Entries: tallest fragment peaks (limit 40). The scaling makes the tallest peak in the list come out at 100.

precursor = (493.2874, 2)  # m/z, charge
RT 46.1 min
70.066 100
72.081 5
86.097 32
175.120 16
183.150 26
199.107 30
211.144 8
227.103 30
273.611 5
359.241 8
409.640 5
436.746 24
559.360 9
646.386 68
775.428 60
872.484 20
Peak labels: y1 = 175.120, y3 = 359.241, y5 = 559.360, y6 = 646.386, y7 = 775.428, y8 = 872.484, y8(2+) = 436.746, b2 = 211.144, a2 = 183.150, internal-PE-CO = 199.107, internal-PE = 227.103, immonium P = 70.066, immonium V = 72.081, immonium L/I = 86.097
Assignment: LPESTVIAR [almost certain, 99%]
Mods: none
Precursor mass error: -0.2 ppm
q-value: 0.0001
Residues the ladder does not order: T5-V6, I7-A8

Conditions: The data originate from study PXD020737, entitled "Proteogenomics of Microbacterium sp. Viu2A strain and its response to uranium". The sample analysed here came from Microbacterium sp. Experimental condition: strain: Viu2A. The protein sample was treated with trypsin for digestion. Measured on Q Exactive HF.